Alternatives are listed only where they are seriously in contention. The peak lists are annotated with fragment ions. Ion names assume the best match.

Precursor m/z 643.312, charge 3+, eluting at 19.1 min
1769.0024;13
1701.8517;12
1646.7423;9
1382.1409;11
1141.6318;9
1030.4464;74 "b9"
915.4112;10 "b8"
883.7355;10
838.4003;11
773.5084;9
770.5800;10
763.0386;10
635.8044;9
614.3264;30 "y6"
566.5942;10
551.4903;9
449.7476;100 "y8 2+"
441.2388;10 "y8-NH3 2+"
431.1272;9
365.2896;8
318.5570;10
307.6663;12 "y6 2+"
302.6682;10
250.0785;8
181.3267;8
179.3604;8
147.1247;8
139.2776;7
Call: DQTTRPSEDQRPPASSR
Confidence: toss-up, 60%
Observed mass: 1926.914 Da

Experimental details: Biological source: Sparus aurata. The sample: material: liver; trial: net handling; time: 45 days. Digested with trypsin. Note that the instrument was Q Exactive.